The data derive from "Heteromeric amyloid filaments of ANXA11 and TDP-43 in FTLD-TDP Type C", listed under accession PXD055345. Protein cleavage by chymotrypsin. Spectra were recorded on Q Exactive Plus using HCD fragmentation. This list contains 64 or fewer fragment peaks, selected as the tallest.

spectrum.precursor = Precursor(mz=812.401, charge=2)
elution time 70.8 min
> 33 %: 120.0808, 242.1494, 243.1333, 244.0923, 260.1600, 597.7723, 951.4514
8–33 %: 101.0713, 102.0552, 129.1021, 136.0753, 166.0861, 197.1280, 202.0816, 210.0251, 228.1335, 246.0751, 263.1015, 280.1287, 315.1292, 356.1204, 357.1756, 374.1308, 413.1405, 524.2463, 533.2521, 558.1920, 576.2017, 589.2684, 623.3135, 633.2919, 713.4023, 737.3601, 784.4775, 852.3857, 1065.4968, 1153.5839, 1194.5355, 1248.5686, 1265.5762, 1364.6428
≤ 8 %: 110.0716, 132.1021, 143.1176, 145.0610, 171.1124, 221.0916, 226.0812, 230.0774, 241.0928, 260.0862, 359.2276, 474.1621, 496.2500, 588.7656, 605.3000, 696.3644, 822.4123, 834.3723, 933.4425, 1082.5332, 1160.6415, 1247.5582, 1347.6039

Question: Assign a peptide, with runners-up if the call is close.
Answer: {"EASHVVNDVNEAVQL": "99%"}

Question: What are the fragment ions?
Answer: immonium Q (101.0713) | a1 (102.0552) | immonium H (110.0716) | y1 (132.1021) | int AV-28 (143.1176) | int AV (171.1124) | int ND-28 (202.0816) | int NE-18 (226.0812) | int VQ (228.1335) | int ND (230.0774) | y2-18 (242.1494) | y2-17 (243.1333) | int NE (244.0923) | y2 (260.1600) | int NEA (315.1292) | y3 (359.2276) | a5 (496.2500) | b5 (524.2463) | b10^2+ (533.2521) | b11-18^2+ (588.7656) | b11-18^2+ isotope (589.2684) | b11^2+ (597.7723) | b6-18 (605.3000) | b6 (623.3135) | b12^2+ (633.2919) | b7 (737.3601) | b8-18 (834.3723) | b8 (852.3857) | b9-18 (933.4425) | b9 (951.4514) | b10 (1065.4968) | b11 (1194.5355) | b12-18 (1247.5582) | b12-18 isotope (1248.5686) | b12 (1265.5762) | b13 (1364.6428)